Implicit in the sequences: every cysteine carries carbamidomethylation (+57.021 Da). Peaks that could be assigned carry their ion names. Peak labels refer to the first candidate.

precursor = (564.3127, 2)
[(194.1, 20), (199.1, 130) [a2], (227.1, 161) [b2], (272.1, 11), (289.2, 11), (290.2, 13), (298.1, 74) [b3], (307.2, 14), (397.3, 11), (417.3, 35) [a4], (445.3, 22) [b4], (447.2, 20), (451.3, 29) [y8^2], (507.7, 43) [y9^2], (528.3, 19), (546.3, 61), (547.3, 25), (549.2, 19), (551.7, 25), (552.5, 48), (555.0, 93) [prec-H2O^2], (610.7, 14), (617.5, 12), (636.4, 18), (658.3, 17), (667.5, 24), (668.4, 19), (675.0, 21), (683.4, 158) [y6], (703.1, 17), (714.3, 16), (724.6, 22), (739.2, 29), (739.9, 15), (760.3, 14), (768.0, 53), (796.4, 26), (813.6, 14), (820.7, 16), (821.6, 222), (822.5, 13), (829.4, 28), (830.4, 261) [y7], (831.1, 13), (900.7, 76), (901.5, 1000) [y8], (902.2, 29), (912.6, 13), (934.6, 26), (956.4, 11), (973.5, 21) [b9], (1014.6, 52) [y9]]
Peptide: ILAFDGNLEK[Label:13C(6)15N(2)] - high
Elemental formula: C45[13C]6H82N10[15N]2O16
Precursor mass error: -0.5 ppm
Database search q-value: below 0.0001
Protein match: Hydrolase, haloacid dehalogenase-like protein (NWMN_0521, A0A0H3KEM4)
Taxon: Staphylococcus aureus
Neutral mass: 1126.611 Da

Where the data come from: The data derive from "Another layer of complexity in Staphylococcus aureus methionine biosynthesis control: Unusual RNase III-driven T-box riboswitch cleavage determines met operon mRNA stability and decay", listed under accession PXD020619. Species of origin: Staphylococcus aureus subsp. aureus str. Newman. Experimental condition: strain: Newman; material: cells; medium: chemically defined medium without methionine; treatment: methionine addition after methionine deprivation; dose: 10 mM methionine. Cleaved with trypsin. Fragment tolerance: 0.5 m/z.